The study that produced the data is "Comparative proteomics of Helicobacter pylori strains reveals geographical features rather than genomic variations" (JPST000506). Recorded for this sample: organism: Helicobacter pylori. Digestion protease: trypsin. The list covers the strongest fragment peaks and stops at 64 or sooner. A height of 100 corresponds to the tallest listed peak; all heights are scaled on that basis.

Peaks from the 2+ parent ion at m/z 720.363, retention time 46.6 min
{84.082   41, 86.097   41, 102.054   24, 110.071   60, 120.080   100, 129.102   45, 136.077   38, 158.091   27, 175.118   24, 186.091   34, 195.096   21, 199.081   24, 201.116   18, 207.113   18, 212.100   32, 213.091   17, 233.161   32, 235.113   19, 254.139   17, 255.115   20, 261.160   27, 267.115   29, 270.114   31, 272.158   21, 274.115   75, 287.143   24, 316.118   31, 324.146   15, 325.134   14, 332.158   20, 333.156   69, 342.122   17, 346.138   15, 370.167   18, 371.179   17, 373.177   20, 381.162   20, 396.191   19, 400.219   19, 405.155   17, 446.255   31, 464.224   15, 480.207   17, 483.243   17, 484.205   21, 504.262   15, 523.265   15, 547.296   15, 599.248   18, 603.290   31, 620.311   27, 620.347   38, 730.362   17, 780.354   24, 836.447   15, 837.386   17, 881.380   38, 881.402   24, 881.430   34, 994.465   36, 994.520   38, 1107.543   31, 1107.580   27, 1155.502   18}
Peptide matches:
- NAFLITC[Carbamidomethyl]PFSNR [confident]
Intensity explained: 27%
Organism: Helicobacter pylori
Observed mass: 1438.711 Da
Residues whose order the peaks leave open: N1-A2, F9-N11
Peak annotations: 120.080 immonium F, 333.156 b3, 86.097 immonium L/I, 994.465 y8, 186.091 b2, 603.290 y5-NH3, 158.091 a2, 1107.580 y9, 620.311 y5, 881.402 y7, 175.118 y1, 780.354 y6, 523.265 y4